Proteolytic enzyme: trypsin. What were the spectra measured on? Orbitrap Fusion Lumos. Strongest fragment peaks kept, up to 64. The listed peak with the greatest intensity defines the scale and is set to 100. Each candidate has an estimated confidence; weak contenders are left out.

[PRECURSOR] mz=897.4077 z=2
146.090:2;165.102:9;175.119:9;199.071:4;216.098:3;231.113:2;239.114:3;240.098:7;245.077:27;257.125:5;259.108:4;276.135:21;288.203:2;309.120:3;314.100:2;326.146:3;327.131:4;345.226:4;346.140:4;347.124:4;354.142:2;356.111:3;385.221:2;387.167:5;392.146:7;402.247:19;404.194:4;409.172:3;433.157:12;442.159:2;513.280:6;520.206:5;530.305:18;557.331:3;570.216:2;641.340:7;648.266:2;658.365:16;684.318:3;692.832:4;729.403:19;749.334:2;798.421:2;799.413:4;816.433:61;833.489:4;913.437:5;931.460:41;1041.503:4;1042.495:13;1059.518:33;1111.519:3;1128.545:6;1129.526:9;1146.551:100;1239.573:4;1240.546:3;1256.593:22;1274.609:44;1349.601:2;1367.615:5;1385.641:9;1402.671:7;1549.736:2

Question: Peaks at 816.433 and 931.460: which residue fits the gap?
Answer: It works out to 115.027, which fits aspartate (D) (residue mass 115.027).

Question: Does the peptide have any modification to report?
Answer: Yes, this peptide has deamidation on N1.

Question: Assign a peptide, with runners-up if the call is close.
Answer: N[+0.9840]EFQQSQDSAQQGGLR, near certain, 99%

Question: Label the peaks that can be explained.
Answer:
mz,ion
175.12,y(1)
288.20,y(2)
345.23,y(3)
402.25,y(4)
530.31,y(5)
658.37,y(6)
729.40,y(7)
816.43,y(8)
931.46,y(9)
1059.52,y(10)
1146.55,y(11)
1274.61,y(12)
1402.67,y(13)
1549.74,y(14)
245.08,b(2)
392.15,b(3)
520.21,b(4)
648.27,b(5)
385.22,y(4)-17
513.28,y(5)-17
641.34,y(6)-17
798.42,y(8)-18
799.41,y(8)-17
1041.50,y(10)-18
1042.50,y(10)-17
1128.55,y(11)-18
1129.53,y(11)-17
1256.59,y(12)-18
1385.64,y(13)-17
692.83,y(13)-18^2
216.10,internal QS
257.13,internal QQ
276.14,internal FQ
404.19,internal FQQ

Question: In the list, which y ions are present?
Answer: y1, y2, y3, y4, y5, y6, y7, y8, y9, y10, y11, y12, y13 and y14.

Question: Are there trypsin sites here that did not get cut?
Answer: It has none.

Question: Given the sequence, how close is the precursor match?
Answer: Using the theoretical m/z of 897.4061, one obtains an error of +1.8 ppm.

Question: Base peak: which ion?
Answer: m/z 1146.551: y(11), the last 11 residues (SQDSAQQGGLR), charge 1+.